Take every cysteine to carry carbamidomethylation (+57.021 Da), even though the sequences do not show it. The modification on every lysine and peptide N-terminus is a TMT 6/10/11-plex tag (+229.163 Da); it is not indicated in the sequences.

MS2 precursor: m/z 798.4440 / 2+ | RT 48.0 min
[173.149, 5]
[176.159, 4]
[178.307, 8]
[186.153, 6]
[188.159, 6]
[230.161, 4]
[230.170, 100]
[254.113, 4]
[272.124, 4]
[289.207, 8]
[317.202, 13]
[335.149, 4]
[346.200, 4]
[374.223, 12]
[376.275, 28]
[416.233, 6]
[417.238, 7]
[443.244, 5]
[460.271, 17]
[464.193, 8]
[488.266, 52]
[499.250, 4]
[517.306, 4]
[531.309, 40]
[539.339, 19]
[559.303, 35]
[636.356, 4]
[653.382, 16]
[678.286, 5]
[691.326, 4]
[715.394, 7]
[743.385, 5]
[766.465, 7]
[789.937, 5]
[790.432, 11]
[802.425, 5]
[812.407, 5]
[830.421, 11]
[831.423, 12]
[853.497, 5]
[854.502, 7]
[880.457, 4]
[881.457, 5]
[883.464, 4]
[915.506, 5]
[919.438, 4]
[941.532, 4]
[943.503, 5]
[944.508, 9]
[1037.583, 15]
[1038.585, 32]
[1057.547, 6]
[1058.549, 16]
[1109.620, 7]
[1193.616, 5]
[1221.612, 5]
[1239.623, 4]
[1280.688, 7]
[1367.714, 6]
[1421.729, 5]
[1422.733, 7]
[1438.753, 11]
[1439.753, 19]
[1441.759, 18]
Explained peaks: 376.275 y1; 539.339 y2; 653.382 y3; 766.465 y4; 853.497 y5; 1037.583 y7; 317.202 b1; 374.223 b2; 488.266 b3; 559.303 b4; 743.385 b6; 830.421 b7; 943.503 b8; 1057.547 b9; 636.356 y3-NH3; 812.407 b7-H2O; 289.207 a1; 460.271 a3; 531.309 a4; 715.394 a6; 802.425 a7; 915.506 a8; 789.937 precursor-NH3++; 254.113 PSS-H2O internal; 272.124 PSS internal; 499.250 PSSLN internal; 230.170 tag ion
Putative IDs:
- SGNAPSSLNYK (almost certain, 99%)
Precursor error: +0.9 ppm
Bonds covered: 9 of 10
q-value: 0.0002
Protein: Sucrase-isomaltase, intestinal (Mgam, A0A571BF69)
Neutral mass: 1594.873 Da
Cleavage: one end was not made by the enzyme

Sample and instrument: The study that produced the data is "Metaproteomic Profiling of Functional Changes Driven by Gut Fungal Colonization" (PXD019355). The sample derives from Mus musculus. The sample was digested using trypsin. How were the spectra acquired? On Orbitrap Fusion Lumos, using HCD.